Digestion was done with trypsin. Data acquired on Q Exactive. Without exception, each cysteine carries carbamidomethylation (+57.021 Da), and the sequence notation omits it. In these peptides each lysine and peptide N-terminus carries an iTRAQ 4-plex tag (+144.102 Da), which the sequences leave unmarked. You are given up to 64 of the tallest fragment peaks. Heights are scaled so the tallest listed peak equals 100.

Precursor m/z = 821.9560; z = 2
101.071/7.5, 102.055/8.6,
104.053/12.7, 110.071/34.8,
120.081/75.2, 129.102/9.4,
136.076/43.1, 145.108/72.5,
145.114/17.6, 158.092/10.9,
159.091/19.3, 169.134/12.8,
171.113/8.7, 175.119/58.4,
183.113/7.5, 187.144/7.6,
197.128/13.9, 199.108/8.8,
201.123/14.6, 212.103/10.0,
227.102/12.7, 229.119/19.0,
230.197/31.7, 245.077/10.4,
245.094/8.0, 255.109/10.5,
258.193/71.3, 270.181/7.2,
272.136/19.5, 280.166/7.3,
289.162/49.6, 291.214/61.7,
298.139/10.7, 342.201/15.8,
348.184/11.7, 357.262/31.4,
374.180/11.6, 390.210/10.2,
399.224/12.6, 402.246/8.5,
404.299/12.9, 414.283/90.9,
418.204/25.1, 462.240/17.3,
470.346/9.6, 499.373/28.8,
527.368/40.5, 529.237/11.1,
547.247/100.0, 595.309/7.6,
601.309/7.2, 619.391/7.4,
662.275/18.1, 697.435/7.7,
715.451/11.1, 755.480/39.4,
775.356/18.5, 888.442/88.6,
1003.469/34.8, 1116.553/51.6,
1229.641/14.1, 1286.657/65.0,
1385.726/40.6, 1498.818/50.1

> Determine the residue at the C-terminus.
Arginine (R)

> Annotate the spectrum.
102.055: immonium E, 145.108: tag ion, 158.092: y(1)-NH3, 171.113: internal-GI, 175.119: y(1), 201.123: internal-LD-CO, 229.119: internal-LD, 230.197: a(1), 245.077: internal-DE, 258.193: b(1), 270.181: internal-VGI, 272.136: y(2)-NH3, 289.162: y(2), 342.201: internal-ILD, 357.262: b(2), 399.224: internal-GILD, 414.283: b(3), 418.204: y(3), 499.373: a(4), 527.368: b(4), 529.237: y(4)-H2O, 547.247: y(4), 662.275: y(5), 755.480: b(6), 775.356: y(6), 888.442: y(7), 1003.469: y(8), 1116.553: y(9), 1229.641: y(10), 1286.657: y(11), 1385.726: y(12)

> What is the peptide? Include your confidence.
LVGILDILDEENR
Confidence: 99%
Also possible: none in contention

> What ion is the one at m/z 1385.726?
That peak, m/z 1385.726, is y(12): the last 12 residues (VGILDILDEENR), charge 1+.

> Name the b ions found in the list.
b1, b2, b3, b4 and b6.

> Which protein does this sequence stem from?
Unconventional myosin-VI (Myo6, Q64331), residues 522 to 534.